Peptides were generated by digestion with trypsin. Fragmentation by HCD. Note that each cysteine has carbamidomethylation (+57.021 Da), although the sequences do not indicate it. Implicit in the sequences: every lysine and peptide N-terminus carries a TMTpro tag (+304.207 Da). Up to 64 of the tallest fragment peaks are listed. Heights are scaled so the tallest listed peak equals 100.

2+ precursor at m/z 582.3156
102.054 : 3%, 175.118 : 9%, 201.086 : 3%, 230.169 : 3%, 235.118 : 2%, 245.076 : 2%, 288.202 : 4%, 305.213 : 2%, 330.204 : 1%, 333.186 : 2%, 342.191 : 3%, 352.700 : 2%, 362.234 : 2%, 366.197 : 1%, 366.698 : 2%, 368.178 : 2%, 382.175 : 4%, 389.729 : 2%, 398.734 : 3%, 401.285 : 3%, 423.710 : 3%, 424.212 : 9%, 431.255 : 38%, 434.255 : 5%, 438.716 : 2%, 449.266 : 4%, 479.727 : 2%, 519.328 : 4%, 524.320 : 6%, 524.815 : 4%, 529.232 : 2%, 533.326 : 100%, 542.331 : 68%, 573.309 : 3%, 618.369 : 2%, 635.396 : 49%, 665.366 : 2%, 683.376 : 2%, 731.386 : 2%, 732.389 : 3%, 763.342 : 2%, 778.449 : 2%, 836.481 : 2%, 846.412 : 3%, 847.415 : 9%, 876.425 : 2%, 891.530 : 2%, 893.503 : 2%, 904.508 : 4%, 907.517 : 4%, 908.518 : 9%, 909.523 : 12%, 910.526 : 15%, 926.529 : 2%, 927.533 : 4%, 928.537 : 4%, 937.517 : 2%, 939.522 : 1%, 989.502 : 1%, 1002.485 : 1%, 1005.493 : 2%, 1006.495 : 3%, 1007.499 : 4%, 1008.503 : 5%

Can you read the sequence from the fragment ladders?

Precursor m/z = 582.3156, charge = 2+, neutral mass = 1162.617 Da.

Take water plus a proton (19.018) as the start and read the y series from the C-terminus:
y1 175.118: +156.100 = R
y2 288.202: +113.084 = L/I
y3 401.285: +113.083 = L/I
y5 635.396: +234.111 = perhaps A + Y, or F + S, or H + P (order unknown)
MH+ exceeds the last y ion by 528.23, corresponding to a gap (residues unknown)

b ladder, read from the N-terminal end, beginning with a proton (1.007):
b1 362.234: +361.227 = G with the terminal +304.21
b2 529.232: +166.998 = S(+79.97)
b4 763.342: +234.110 = perhaps A + Y, or F + S, or H + P (order unknown)
b5 876.425: +113.083 = L/I
b6 989.502: +113.077 = L/I
Last b -> MH+ - H2O (whole peptide): 156.11 = R

Putting the steps together: GS(+79.97){234.110}LLR. This is not a full sequence. Each L may be isoleucine.

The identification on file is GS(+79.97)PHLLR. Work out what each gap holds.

Gap 234.110 -> PH (234.112)
Its calculated mass is 1162.618 Da, and the precursor gives 1162.617.

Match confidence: high, 98%
Assigned peaks: {"y1": 175.118, "y2": 288.202, "y3": 401.285, "y5": 635.396, "b1": 362.234, "b2": 529.232, "b4": 763.342, "b4++": 382.175, "b5": 876.425, "b5++": 438.716, "b6": 989.502, "y5-NH3": 618.369, "b2-H3PO4": 431.255, "b4-H3PO4": 665.366, "b4-H3PO4++": 333.186, "b5-H3PO4": 778.449, "b5-H3PO4++": 389.729, "b6-H3PO4": 891.530, "p-H3PO4++": 533.326, "p-H2O++": 573.309, "PH internal": 235.118, "intact tag": 305.213}